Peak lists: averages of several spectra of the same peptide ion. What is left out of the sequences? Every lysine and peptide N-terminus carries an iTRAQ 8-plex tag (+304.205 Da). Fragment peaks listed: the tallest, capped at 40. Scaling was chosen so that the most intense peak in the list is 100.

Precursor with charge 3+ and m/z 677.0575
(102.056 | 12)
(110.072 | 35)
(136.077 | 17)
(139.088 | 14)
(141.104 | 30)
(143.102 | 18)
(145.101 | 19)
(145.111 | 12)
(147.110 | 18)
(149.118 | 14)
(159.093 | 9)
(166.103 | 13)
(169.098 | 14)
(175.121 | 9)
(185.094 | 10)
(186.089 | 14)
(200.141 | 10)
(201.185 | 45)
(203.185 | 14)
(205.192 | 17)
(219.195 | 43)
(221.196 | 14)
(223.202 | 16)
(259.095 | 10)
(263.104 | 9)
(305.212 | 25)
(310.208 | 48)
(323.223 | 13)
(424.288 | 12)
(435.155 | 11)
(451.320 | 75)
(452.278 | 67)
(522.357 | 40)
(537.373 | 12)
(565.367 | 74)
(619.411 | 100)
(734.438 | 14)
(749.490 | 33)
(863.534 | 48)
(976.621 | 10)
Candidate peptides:
1. FLLANLN(deam)GFDPAK, almost certain, 99%
PTMs: deamidation on N7 | Formula: C81[13C]14H149N21[15N]2O25 | Calculated mass: 2028.1505 Da | Organism: Escherichia coli | Order taken from the database: L3-A4, N7-F9
Peak annotations: 141.104 int. PA-28 | 169.098 int. PA | 186.089 int. AN | 263.104 int. FD | 305.212 cleaved tag | 310.208 y_3^2+ | 424.288 a_1 | 435.155 int. N(deam)GFD | 451.320 y_1 | 452.278 b_1 | 522.357 y_2 | 537.373 a_2 | 565.367 b_2 | 619.411 y_3 | 734.438 y_4 | 749.490 b_4 | 863.534 b_5 | 976.621 b_6

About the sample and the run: The sample was obtained from Escherichia coli. How were the ions fragmented? By HCD.